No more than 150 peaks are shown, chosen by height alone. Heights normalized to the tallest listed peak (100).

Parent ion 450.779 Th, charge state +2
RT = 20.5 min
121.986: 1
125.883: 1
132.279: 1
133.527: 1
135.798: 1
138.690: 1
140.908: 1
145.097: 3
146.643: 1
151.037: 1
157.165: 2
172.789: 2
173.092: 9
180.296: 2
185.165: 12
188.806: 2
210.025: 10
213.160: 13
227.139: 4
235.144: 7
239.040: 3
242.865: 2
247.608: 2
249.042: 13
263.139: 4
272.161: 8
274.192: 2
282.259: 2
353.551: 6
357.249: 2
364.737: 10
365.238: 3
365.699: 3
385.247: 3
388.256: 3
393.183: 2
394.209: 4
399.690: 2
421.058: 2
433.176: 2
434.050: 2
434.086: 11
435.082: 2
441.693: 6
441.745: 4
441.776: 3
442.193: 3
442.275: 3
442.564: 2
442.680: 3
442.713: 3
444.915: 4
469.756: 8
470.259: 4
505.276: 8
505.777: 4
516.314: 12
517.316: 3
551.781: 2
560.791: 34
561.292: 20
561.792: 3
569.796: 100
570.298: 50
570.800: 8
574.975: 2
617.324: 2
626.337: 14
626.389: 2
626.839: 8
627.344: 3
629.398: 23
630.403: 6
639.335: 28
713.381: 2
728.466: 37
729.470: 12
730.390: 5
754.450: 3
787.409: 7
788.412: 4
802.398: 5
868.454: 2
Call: TAVLQQLK
Match confidence: 0.95
PTMs: none | Formula: C40H73N11O12 | Intensity explained: 23% | Measured neutral mass: 899.543 Da | Stretches of unproven order: T1-A2, Q6-L7
Peak annotations: {"388.26": "y3 +QLK", "516.31": "y4 +Q", "629.40": "y5 +L", "728.47": "y6 +V", "364.74": "y6++", "173.09": "b2 +TA", "272.16": "b3 +V", "385.25": "b4 +L", "754.45": "b7 +QQL", "145.10": "a2", "357.25": "a4", "441.78": "prec-H2O++", "365.24": "y6++ 13C", "442.28": "prec-H2O++ 13C", "517.32": "y4 13C", "630.40": "y5 13C", "729.47": "y6 13C"}

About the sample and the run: Sample species: Staphylococcus aureus. Live cells labelled with biotinylated probes (2 µM) or DMSO, lysed in RIPA, streptavidin enrichment, on-bead trypsin digestion, C18 cleanup; nanoLC C18 60 min gradient, Orbitrap Exploris 480 DDA Top20; Proteome Discoverer 2.5. The sample: strain: USA300 JE2; material: cells; medium: tryptic soy agar with 100 mM MgCl2; time: 24 h growth; extract: streptavidin enrichment of probe-labelled proteins. The enzyme used for digestion was trypsin. Fragmentation was carried out by CID.